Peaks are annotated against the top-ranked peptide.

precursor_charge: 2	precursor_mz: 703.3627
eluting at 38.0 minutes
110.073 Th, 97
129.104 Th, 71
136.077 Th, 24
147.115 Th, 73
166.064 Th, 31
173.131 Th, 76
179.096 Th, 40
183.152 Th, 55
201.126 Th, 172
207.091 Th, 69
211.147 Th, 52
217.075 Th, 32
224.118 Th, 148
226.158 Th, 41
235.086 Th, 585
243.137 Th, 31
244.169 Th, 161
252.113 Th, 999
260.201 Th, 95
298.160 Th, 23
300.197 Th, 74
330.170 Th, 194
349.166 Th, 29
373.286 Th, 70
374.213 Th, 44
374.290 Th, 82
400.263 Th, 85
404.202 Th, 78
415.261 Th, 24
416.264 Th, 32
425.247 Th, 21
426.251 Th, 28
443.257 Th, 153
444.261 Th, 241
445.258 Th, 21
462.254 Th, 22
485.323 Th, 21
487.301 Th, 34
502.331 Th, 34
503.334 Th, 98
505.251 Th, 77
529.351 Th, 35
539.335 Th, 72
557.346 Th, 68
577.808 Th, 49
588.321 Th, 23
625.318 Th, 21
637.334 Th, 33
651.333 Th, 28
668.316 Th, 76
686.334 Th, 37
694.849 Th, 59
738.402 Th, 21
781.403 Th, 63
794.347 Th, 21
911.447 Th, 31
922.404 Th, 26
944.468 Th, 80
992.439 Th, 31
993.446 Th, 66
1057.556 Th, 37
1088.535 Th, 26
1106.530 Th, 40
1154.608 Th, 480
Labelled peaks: immonium H 110.073, y1-H2O 129.104, immonium Y 136.077, y1 147.115, int PL-CO 183.152, int PL 211.147, a2 224.118, y2-H2O 226.158, b2-NH3 235.086, y2 244.169, b2 252.113, b3 349.166, int PLY 374.213, y3 404.202, b4 462.254, int PLYL 487.301, y4 505.251, y9^2 577.808, b5 625.318, y10-H2O^2 637.334, y5 668.316, p-NH3^2 694.849, b6 738.402, y6 781.403, y7 944.468, y8 1057.556, y9 1154.608
Possible peptides:
1) NHPLYLYTC[+57.0215]PK | 99%
Elemental formula: C65H96N16O17S
Mass error: +17.7 ppm
Intensity explained: 61%
Bonds covered: 9 of 10
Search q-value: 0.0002
Organism: Brochothrix thermosphacta
Measured neutral mass: 1404.711 Da
Order not shown by the fragments: N1-H2

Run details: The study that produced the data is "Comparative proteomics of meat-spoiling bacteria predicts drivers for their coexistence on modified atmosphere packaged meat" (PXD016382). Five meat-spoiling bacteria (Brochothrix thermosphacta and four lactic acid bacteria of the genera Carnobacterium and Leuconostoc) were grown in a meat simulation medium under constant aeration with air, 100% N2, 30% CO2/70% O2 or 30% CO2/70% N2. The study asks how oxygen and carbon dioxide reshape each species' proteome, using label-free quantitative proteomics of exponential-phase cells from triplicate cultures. Experimental condition: material: bacterial cells; medium: meat simulation medium; time: exponential growth phase. Protein cleavage by trypsin. MS instrument: Q Exactive HF-X | fragmentation: HCD.